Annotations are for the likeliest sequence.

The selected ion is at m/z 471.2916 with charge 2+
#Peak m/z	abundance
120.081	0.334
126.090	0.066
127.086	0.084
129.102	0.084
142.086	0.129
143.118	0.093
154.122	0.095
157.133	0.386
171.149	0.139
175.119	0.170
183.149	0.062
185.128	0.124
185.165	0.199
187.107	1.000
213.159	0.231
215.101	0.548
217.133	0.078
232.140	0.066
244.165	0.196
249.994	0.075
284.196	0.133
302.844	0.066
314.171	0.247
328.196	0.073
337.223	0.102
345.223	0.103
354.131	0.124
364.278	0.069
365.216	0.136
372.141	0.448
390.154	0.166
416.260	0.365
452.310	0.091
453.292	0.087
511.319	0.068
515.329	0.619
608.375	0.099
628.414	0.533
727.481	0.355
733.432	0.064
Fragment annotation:
y1+ +R	175.119
y2+ +G	232.140
y3+ +I	345.223
y4+ +A	416.260
y5+ +V	515.329
y6+ +L	628.414
y7+ +V	727.481
b2+ +DV	215.101
b3+ +V	314.171
y3-NH3+	328.196
a2+	187.107
internal-AI-CO	157.133
internal-AI	185.128
internal-VL-CO	185.165
internal-VL	213.159
internal-LVA	284.196
Suggested sequence: DVVLVAIGR, probability 0.99
Molecular formula: C42H76N12O12
Theoretical neutral mass: 940.5706 Da
Explained intensity: 64%
Cleavages seen: 7 of 8
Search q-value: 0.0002
Neutral mass: 940.569 Da
Termini: one end was not made by the enzyme
Order taken from the database: D1-V2

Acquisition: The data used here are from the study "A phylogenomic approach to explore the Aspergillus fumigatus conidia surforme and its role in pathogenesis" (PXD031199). Experimental condition: material: conidial surface peptides (trypsin shaving); medium: potato dextrose agar. The protease here was trypsin. The instrument was Q Exactive HF.